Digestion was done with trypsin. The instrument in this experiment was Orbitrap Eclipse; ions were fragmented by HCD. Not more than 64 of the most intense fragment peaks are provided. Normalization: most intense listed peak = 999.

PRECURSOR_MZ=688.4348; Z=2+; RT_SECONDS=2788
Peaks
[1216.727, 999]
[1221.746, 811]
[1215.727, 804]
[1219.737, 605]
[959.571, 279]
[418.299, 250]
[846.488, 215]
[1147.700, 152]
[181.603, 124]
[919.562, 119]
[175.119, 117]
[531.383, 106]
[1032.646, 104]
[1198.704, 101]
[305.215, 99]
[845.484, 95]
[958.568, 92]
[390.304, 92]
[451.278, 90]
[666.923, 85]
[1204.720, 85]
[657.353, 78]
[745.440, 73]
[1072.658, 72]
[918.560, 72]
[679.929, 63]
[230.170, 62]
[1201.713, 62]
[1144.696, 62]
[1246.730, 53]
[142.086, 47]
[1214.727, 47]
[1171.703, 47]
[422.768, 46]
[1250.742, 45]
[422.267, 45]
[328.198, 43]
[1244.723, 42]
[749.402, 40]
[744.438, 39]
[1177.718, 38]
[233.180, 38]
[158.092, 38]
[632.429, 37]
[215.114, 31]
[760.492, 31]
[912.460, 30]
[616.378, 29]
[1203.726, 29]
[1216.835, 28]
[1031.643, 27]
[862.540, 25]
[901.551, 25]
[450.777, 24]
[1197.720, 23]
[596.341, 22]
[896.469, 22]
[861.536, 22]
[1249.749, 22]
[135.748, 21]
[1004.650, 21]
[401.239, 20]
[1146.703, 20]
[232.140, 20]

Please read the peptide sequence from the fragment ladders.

Neutral mass 1374.855 Da (precursor m/z 688.4348, 2+).

Stepping through the y ions from the C-terminus, beginning from water plus a proton (19.018):
y1 175.119: +156.101 = R
y2 232.140: +57.021 = G
y? 616.378: +384.238 = residues not identified by this step
y? 744.438: +128.060 = a gap (could be Q, or A + G, in either order)
y? 845.484: +101.046 = T
y? 958.568: +113.084 = L/I
From: last y ion; to: whole peptide (MH+); difference: 417.29 = L/I with the terminal +304.21

The b ladder begins at 1.007 (a proton) and is read from the N-terminus:
b1 418.299: +417.292 = L/I with the terminal +304.21
b2 531.383: +113.084 = L/I
b3 632.429: +101.046 = T
b? 760.492: +128.063 = a gap (could be Q, or A + G, in either order)
b? 861.536: +101.044 = T
b? 918.560: +57.024 = G
b? 1031.643: +113.083 = L/I
Delta (MH+ - H2O - last b): 326.21 = residues not identified by this step

From b 1031.643, y 232.140 and the neutral mass: 113.09 = L/I

These singly charged ions give only part of the sequence: [TMTpro]-LLT[128.063 Da]TGLLGR. I and L are not distinguished.

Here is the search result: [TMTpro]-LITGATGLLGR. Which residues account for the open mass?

Gap 128.063 -> GA (128.059)
Total: 1374.852 Da calculated, 1374.855 Da from the precursor.

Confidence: confident, 99%
Assigned peaks:
  418.30 b1
  175.12 y1
  531.38 b2
  305.22 cleaved tag
  845.48 y9
  958.57 y10
  390.30 a1
  918.56 b7
  328.20 y3-NH3
  744.44 y8
  158.09 y1-NH3
  632.43 b3
  215.11 y2-NH3
  760.49 b5
  616.38 y6
  1031.64 b8
  861.54 b6
  232.14 y2